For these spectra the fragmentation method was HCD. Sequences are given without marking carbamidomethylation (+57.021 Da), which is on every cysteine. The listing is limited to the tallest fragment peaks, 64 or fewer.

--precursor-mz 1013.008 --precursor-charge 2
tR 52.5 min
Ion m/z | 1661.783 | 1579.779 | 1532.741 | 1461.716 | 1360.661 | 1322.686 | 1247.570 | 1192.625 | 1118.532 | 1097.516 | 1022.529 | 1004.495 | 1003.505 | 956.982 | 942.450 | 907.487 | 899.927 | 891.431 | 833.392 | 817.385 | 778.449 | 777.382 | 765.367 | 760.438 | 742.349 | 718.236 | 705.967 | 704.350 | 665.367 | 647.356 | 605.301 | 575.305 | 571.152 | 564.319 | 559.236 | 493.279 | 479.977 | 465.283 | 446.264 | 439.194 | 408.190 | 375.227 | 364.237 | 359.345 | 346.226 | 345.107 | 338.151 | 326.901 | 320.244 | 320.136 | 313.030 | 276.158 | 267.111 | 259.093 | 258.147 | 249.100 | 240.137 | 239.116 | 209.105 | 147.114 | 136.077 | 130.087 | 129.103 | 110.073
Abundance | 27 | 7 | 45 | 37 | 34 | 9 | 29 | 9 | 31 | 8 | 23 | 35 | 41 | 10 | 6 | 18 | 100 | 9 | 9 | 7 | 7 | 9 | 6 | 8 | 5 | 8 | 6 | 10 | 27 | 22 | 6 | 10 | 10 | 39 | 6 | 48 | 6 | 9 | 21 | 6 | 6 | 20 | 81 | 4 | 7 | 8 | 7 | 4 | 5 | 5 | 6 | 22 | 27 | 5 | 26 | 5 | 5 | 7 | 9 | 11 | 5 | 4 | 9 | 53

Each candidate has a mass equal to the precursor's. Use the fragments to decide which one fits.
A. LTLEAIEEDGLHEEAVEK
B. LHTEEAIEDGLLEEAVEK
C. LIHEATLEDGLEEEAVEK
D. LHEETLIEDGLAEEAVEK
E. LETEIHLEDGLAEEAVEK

Candidate C: LIHEATLEDGLEEEAVEK.

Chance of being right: 0.99
Matched peaks: 899.93: y(16)++; 364.24: b(3); 110.07: imm. H; 493.28: b(4); 1532.74: y(14); 1003.51: y(9); 564.32: b(5); 1461.72: y(13); 1004.50: p-NH3++; 1360.66: y(12); 1118.53: y(10); 1247.57: y(11); 1661.78: y(15); 267.11: int HE; 665.37: b(6); 258.15: y(2)-H2O; 1022.53: b(9); 276.16: y(2); 647.36: b(6)-H2O; 446.26: y(4); 375.23: y(3); 907.49: b(8); 147.11: y(1); 704.35: y(6); 575.31: y(5); 465.28: a(4); 129.10: y(1)-H2O; 833.39: y(7); 1192.63: b(11); 760.44: b(7)-H2O; 1579.78: b(14); 239.12: int HE-CO; 346.23: b(3)-H2O; 778.45: b(7); 439.19: int HEAT; 259.09: int EE; 249.10: int HE-H2O; 130.09: y(1)-NH3